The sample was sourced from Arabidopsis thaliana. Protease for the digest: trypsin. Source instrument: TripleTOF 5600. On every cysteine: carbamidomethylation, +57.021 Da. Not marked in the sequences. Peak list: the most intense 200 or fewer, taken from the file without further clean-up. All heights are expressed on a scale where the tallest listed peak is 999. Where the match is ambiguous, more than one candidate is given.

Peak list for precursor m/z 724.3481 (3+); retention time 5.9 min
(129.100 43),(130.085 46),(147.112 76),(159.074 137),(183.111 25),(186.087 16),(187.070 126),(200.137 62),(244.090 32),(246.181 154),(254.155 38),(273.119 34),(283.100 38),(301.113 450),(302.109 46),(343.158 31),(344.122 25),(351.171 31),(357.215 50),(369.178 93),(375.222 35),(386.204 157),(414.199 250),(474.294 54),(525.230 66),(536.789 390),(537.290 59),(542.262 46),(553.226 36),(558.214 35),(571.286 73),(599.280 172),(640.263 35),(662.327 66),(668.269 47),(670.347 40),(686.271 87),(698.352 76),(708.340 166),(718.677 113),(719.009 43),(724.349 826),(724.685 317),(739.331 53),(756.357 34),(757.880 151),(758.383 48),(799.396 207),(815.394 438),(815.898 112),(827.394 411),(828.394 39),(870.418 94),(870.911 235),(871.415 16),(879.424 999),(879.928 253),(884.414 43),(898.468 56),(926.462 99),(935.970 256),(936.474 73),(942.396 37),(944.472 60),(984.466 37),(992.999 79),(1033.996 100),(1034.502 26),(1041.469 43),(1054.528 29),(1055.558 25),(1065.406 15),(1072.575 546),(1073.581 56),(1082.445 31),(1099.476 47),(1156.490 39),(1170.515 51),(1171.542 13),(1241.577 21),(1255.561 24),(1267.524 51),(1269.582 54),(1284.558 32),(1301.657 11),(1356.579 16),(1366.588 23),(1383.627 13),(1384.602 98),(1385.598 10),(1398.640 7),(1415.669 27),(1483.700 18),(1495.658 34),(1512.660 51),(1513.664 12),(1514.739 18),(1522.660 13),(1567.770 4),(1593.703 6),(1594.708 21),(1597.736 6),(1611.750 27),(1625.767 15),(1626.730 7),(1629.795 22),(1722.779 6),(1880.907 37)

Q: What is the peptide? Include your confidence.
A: DANIQDVNNDPRDTEVEVK
How sure: secure, 99%
Other contenders: nothing close

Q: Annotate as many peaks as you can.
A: 130.085 y1-NH3, 147.112 y1, 159.074 a2, 186.087 int AN, 187.070 b2, 246.181 y2, 273.119 a3, 283.100 b3-H2O, 301.113 b3, 344.122 int NND, 357.215 y3-H2O, 375.222 y3, 386.204 a4, 414.199 b4, 474.294 y4, 525.230 b5-NH3, 536.789 y9++, 537.290 y9++ isotope, 542.262 b5, 599.280 int PRDTE, 640.263 b6-NH3, 662.327 y17+++, 698.352 int PRDTEV, 708.340 y12++, 718.677 p-NH3+++, 719.009 p-NH3+++ isotope, 724.349 p+++, 724.685 p+++ isotope, 739.331 b7-NH3, 756.357 b7, 757.880 y13++, 758.383 y13++ isotope, 815.394 y14++, 815.898 y14++ isotope, 870.418 y15-H2O++, 870.911 y15-NH3++, 871.415 y15-NH3++ isotope, 879.424 y15++, 879.928 y15++ isotope, 935.970 y16++, 936.474 y16++ isotope, 984.466 y17-NH3++, 992.999 y17++, 1055.558 y9-NH3, 1072.575 y9, 1073.581 y9 isotope, 1082.445 b10-NH3, 1099.476 b10, 1301.657 y11, 1398.640 y12-NH3, 1415.669 y12, 1514.739 y13, 1611.750 y14-H2O, 1629.795 y14